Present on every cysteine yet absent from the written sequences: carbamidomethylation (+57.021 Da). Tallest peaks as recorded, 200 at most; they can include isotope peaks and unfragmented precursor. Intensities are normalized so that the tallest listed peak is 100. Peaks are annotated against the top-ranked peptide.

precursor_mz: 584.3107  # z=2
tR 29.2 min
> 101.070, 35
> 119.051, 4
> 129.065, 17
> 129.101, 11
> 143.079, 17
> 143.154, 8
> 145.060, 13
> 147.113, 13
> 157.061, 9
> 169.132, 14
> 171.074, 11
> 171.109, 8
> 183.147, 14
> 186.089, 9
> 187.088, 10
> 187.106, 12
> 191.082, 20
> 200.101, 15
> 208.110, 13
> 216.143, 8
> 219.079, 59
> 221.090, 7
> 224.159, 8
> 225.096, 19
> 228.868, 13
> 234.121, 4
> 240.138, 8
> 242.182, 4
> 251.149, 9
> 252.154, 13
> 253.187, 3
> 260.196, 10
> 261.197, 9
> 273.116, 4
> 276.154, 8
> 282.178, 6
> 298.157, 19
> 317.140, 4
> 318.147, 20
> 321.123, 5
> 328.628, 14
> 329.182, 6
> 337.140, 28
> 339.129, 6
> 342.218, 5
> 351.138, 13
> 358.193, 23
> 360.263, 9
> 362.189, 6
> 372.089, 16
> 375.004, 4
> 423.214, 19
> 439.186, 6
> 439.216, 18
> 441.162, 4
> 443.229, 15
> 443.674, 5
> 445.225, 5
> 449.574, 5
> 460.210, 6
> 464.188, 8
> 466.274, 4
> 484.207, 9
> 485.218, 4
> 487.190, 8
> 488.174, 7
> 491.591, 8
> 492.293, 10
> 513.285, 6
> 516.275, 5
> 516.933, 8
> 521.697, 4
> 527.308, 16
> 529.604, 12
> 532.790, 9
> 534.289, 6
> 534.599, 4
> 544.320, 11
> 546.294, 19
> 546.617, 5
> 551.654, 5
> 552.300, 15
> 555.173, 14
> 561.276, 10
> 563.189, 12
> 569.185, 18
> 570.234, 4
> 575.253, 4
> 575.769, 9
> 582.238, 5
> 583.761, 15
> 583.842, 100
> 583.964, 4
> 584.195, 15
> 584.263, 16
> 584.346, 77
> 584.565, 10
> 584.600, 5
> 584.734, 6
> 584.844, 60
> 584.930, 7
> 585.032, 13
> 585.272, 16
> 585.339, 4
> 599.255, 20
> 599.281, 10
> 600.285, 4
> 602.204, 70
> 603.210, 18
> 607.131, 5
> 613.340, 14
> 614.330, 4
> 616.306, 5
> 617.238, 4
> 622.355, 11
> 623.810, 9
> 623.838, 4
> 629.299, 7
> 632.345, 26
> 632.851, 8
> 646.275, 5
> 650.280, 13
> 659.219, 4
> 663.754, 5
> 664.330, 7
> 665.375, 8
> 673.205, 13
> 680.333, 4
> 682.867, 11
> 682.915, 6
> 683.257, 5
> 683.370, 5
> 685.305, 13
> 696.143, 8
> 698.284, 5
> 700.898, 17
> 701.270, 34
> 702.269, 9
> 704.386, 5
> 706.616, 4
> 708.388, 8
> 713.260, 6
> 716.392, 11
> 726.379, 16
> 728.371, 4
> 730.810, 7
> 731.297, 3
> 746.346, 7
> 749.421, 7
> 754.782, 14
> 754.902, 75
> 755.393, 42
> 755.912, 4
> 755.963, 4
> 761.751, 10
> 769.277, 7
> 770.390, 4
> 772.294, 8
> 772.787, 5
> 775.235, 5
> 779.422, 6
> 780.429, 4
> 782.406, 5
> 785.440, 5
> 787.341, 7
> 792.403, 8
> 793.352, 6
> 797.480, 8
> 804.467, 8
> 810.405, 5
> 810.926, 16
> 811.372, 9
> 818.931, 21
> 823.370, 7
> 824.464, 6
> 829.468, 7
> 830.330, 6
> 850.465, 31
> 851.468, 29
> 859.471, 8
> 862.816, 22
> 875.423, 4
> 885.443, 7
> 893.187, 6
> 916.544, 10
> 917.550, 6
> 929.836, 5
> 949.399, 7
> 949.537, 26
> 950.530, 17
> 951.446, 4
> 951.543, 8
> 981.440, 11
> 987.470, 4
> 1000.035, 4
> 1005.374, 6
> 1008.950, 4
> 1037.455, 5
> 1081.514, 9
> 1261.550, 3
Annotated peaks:
y1-H2O 129.10
y1 147.11
a2 191.08
b2 219.08
y2 276.15
b3 318.15
y3 439.22
b5-H2O 485.22
y4-H2O 534.29
y4 552.30
b6-NH3 599.28
b6-NH3 M+1 600.29
b6 616.31
y6 779.42
y6 M+1 780.43
y7 850.47
y7 M+1 851.47
b8-NH3 875.42
y8 949.54
Sequence: SMVANLLYEK (0.99)
Modified residues: none; Matched intensity: 13%; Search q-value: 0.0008; Protein: Proteasome subunit beta type-3 (PSMB3, P49720); Residues: 89-98; Species: Homo sapiens; Precursor neutral mass: 1166.607 Da; Peptide ends: one end was not made by the enzyme; Order not shown by the fragments: S1-M2, N5-L6

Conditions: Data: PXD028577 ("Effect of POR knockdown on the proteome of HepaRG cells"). Sample origin: Homo sapiens. Conditions of this sample: strain: HepaRG; material: differentiated HepaRG cells; genotype: vector control. Proteolytic enzyme: trypsin. Measured on 6550 iFunnel Q-TOF LC/MS.